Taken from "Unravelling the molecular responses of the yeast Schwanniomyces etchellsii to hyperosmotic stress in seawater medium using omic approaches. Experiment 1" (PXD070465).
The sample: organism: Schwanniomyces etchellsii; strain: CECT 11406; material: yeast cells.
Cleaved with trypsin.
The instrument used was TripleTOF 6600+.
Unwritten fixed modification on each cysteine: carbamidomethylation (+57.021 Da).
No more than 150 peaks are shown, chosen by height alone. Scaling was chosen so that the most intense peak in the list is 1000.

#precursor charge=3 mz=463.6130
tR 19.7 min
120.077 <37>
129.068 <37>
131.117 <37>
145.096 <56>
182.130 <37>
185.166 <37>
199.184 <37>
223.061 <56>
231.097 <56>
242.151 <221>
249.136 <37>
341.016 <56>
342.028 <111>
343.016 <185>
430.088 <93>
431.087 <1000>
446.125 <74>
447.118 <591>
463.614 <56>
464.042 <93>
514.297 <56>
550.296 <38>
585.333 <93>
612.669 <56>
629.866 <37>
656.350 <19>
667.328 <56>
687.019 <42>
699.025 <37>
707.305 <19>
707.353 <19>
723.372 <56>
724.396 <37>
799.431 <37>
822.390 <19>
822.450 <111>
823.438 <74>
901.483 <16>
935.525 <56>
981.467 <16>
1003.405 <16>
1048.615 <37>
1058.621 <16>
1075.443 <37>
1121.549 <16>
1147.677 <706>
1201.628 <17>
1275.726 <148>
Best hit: LQVLIVGKEYAR
Confidence: 98%
Formula: C64H109N17O17; Calculated monoisotopic mass: 1387.8187 Da; Precursor mass error: -1.1 ppm; Share of listed intensity explained: 30%; Backbone bonds with an ion: 6 of 11; Precursor neutral mass: 1387.817 Da
Peak annotations: 723.37 -> y6; 822.45 -> y7; 935.53 -> y8; 1048.62 -> y9; 1147.68 -> y10; 1275.73 -> y11; 242.15 -> b2; 629.87 -> y11-NH3++; 463.61 -> precursor+++